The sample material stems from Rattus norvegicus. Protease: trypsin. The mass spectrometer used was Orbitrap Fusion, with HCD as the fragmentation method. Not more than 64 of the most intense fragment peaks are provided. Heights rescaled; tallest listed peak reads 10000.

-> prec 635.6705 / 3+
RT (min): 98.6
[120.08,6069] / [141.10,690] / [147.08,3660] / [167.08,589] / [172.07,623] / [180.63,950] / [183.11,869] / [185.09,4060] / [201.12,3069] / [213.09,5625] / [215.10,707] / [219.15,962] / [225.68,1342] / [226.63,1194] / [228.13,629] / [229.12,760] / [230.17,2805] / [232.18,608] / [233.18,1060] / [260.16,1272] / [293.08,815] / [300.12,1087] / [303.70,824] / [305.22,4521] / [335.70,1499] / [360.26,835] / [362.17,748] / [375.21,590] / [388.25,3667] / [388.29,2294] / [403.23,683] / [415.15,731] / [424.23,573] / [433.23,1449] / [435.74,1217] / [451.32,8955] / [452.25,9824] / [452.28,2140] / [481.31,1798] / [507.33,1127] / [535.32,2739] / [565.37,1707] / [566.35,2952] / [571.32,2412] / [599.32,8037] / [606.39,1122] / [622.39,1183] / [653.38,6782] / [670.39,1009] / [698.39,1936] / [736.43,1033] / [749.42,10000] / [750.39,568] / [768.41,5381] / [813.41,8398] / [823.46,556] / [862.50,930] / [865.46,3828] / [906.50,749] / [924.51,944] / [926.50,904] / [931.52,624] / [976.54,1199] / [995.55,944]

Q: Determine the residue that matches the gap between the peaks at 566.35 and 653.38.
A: That is a gap of 87.03, so it matches serine (S) (residue mass 87.03).

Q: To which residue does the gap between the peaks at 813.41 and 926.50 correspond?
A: Difference 113.09, in line with leucine or isoleucine (L/I) (residue mass 113.08).

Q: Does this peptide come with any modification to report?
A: Yes, this peptide has a TMTpro tag on the N-terminus, oxidation on M1 and a TMTpro tag on K11.

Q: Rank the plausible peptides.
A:
  (tmtpro)-M(ox)FVDLNPDSDK(tmtpro) - high

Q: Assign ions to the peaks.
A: {"451.32": "y1", "566.35": "y2", "653.38": "y3", "768.41": "y4", "865.46": "y5", "433.23": "y5(2+)", "452.25": "b1", "599.32": "b2", "698.39": "b3", "813.41": "b4", "926.50": "b5", "424.23": "y5-18(2+)", "535.32": "b2-64", "749.42": "b4-64", "862.50": "b5-64", "976.54": "b6-64", "571.32": "a2", "670.39": "a3", "185.09": "internal PD-28", "201.12": "internal DL-28", "213.09": "internal PD", "215.10": "internal VD", "228.13": "internal LN", "229.12": "internal DL", "300.12": "internal PDS", "362.17": "internal FVD", "415.15": "internal PDSD", "120.08": "immonium F", "305.22": "cleaved tag"}

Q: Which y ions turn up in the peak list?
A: y1, y2, y3, y4 and y5.